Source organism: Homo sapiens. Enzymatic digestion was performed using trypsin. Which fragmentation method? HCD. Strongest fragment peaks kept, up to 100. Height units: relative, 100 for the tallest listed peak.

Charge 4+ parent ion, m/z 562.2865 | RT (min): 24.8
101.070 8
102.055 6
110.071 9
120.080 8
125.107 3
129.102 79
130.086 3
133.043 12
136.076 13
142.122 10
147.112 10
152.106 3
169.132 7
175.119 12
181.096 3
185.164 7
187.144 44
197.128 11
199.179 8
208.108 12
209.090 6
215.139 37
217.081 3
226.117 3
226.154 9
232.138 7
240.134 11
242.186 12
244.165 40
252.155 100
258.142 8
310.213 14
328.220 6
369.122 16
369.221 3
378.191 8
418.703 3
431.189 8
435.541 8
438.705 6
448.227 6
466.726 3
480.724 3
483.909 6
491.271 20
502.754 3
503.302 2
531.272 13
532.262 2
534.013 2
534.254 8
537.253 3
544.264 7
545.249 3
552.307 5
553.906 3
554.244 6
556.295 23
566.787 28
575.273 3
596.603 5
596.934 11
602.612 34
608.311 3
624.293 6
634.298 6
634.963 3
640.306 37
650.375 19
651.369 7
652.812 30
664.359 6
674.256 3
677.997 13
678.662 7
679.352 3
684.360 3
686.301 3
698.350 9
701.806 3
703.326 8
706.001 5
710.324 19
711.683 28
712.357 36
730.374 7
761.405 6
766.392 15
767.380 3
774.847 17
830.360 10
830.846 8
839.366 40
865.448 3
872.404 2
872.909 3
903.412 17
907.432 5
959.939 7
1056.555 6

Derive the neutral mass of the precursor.
Subtract 1.00728 from the m/z and multiply the result by 4: 2245.117 Da.

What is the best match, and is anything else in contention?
{"LTILKEEDGDAGKEEDARTR": "near certain"}

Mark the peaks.
immonium E 102.055
y1 175.119
a2 187.144
b2-H2O 197.128
b2 215.139
internal-KE-H2O 240.134
internal-LK 242.186
y4++ 252.155
internal-KE 258.142
b3-H2O 310.213
b3 328.220
y10+++ 378.191
y12+++ 435.541
y7++ 438.705
b9-H2O++ 491.271
y8++ 502.754
y4 503.302
y9++ 531.272
y19++++ 534.013
y10++ 566.787
y16+++ 602.612
y11++ 624.293
y17+++ 640.306
y12++ 652.812
y18+++ 677.997
y13-NH3++ 701.806
y13++ 710.324
y19+++ 711.683
y14++ 774.847
y15-H2O++ 830.360
y15-NH3++ 830.846
y15++ 839.366
b16++ 872.404
b16++ isotope 872.909
y16++ 903.412